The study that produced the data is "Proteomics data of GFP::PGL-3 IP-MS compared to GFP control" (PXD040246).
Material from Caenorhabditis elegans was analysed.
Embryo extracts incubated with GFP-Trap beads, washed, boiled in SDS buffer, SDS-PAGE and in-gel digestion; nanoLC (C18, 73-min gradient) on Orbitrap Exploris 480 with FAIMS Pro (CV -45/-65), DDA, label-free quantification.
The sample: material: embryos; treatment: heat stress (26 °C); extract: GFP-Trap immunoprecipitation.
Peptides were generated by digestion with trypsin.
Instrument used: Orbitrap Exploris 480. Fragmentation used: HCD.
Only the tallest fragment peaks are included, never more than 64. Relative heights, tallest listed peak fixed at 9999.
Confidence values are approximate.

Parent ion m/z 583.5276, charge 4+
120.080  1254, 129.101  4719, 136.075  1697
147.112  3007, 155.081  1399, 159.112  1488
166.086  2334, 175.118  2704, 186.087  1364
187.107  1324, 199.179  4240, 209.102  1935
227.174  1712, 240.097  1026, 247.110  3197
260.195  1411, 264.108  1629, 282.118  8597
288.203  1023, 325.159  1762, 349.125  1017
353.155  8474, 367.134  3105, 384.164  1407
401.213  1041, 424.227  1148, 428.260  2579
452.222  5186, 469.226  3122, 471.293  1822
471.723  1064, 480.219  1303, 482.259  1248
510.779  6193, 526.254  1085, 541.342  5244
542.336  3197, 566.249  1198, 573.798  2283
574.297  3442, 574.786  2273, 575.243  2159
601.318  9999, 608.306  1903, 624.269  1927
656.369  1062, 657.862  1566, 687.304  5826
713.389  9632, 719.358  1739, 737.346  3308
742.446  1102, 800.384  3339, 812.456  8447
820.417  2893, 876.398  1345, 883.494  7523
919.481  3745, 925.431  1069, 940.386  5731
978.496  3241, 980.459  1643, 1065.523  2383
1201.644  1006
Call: EAENENNSEIPEQHHIAEIK
ID confidence: tentative
Peaks accounted for: [(129.101, "y1-18"), (147.112, "y1"), (260.195, "y2"), (401.213, "y10^3+"), (601.318, "y10^2+"), (657.862, "y11^2+")]